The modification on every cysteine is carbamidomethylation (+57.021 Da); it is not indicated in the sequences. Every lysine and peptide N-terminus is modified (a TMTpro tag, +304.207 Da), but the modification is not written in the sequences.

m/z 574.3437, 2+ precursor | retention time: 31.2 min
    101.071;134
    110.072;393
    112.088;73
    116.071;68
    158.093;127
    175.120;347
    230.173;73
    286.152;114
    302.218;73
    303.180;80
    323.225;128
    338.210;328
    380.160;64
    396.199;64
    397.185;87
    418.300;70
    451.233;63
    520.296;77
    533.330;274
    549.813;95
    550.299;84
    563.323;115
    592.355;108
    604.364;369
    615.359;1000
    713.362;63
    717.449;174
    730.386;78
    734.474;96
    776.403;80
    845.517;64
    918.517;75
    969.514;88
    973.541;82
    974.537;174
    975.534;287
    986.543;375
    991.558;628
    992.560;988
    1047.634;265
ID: LDALQQR (prob. 0.99)
Modified residues: only the fixed ones | Molecular formula: C43[13C]7H87N13[15N]2O15 | Calculated mass: 1146.6682 Da | Matched intensity: 37% | Bonds covered: 6 of 6 | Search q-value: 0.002 | Observed mass: 1146.673 Da | Order not fixed by the main ion series: none
Marked peaks:
m/z 175.12: y1
m/z 303.18: y2
m/z 615.36: y5
m/z 730.39: y6
m/z 418.30: b1
m/z 533.33: b2
m/z 604.36: b3
m/z 717.45: b4
m/z 158.09: y1-NH3
m/z 286.15: y2-NH3
m/z 713.36: y6-NH3
m/z 101.07: imm(Q)
m/z 112.09: imm(R-NH3)

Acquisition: The sample analysed here came from Mus musculus. Experimental condition: material: medial prefrontal cortex. The digest was prepared with trypsin. Instrument of acquisition: Orbitrap Fusion Lumos.